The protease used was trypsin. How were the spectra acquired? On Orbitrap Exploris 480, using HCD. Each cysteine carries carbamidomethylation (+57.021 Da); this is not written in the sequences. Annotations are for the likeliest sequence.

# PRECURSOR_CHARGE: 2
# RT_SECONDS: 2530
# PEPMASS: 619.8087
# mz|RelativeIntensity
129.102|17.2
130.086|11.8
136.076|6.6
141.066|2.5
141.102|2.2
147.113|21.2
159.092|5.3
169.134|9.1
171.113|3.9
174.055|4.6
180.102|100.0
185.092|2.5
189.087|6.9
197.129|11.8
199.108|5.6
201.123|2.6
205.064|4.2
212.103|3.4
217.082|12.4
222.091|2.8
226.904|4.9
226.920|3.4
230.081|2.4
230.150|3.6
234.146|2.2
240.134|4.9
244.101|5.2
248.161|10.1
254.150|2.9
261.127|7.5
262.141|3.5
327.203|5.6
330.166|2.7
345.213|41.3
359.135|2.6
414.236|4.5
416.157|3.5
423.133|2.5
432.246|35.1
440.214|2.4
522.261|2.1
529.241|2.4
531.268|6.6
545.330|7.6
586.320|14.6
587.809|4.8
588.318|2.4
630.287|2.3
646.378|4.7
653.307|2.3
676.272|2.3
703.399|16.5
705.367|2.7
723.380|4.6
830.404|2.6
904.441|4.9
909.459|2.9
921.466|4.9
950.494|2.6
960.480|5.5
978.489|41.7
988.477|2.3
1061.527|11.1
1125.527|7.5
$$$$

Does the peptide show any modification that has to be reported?
Yes, the peptide carries oxidation on M2 and dioxidation on W4.

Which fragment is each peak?
* 978.489 = y(9)
* 345.213 = y(3)
* 432.246 = y(4)
* 147.113 = y(1)
* 129.102 = y(1)-H2O
* 703.399 = y(7)
* 130.086 = y(1)-NH3
* 197.129 = b(2)-CH4SO
* 1061.527 = y(10)-CH4SO
* 248.161 = y(2)
* 545.330 = y(5)
* 1125.527 = y(10)
* 261.127 = b(2)
* 199.108 = internal PT
* 327.203 = y(3)-H2O
* 960.480 = y(9)-H2O
* 159.092 = imm W
* 904.441 = y(8)-NH3
* 921.466 = y(8)
* 587.809 = precursor-CH4SO++
* 646.378 = y(6)
* 414.236 = y(4)-H2O
* 205.064 = internal M[Oxidation]G
* 171.113 = internal PT-CO
* 230.150 = y(2)-H2O
* 254.150 = b(3)-CH4SO
* 201.123 = internal IS
* 830.404 = b(8)-CH4SO
* 185.092 = internal SP
* 423.133 = internal M[Oxidation]GW[Dioxidation]
* 529.241 = b(5)-CH4SO
* 630.287 = b(6)-CH4SO
* 676.272 = b(6)-H2O

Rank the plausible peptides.
IM[Oxidation]GW[Dioxidation]GTISPTK (high)

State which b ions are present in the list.
b2.

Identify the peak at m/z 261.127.
It is b(2) at m/z 261.127: the first 2 residues (IM), charge 1+.